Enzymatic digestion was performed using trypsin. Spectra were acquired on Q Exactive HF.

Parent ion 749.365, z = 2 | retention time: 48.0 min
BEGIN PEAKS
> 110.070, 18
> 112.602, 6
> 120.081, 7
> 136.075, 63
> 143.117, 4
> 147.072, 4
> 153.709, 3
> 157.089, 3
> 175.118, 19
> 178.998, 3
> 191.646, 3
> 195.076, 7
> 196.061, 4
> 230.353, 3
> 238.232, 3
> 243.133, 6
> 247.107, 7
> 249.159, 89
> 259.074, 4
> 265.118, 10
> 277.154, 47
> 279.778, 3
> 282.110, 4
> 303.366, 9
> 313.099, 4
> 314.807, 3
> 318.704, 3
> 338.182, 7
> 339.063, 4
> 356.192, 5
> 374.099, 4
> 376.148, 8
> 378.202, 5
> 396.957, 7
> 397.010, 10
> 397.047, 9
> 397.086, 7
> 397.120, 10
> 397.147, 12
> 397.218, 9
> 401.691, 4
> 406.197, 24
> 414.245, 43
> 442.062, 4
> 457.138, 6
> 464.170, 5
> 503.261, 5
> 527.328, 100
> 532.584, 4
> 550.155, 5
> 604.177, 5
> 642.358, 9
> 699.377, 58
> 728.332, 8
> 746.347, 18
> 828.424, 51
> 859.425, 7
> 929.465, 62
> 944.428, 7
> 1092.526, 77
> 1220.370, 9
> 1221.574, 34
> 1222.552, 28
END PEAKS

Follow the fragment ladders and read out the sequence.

The precursor ion at m/z 749.365 carries charge 2+, so its neutral mass is 1496.715 Da.

For the y series, read from the C-terminus and start from water plus a proton (19.018):
y1 175.118: +156.100 = R
y? 414.245: +239.127 = a gap, not read here
y? 527.328: +113.083 = L/I
y? 642.358: +115.030 = D
y? 699.377: +57.019 = G
y? 828.424: +129.047 = E
y? 929.465: +101.041 = T
y? 1092.526: +163.061 = Y
y? 1221.574: +129.048 = E
Step from the last y ion to MH+: 276.15 = a gap that fits L/I + Y (order open)

b ions, from the N-terminus, starting at a proton (1.007):
b2 277.154: +276.147 = a gap that fits L/I + Y (order open)
b3 406.197: +129.043 = E

Partial sequence: {276.147}EYTEGDL{239.127}R. Read L as L or I.

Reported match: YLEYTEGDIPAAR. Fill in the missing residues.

276.147 Da is YL, whose residues add up to 276.147.
239.127 Da is PAA, whose residues add up to 239.127.
The peptide's calculated mass is 1496.715 Da.

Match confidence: confident, 99%
Peaks accounted for: y1 175.118 | y4 414.245 | y5 527.328 | y6 642.358 | y7 699.377 | y8 828.424 | y9 929.465 | y10 1092.526 | y11 1221.574 | b2 277.154 | b3 406.197 | y4-NH3 397.218 | a2 249.159 | a3 378.202 | internal-LE 243.133 | internal-YT-H2O 247.107 | internal-YT 265.118 | imm. Y 136.075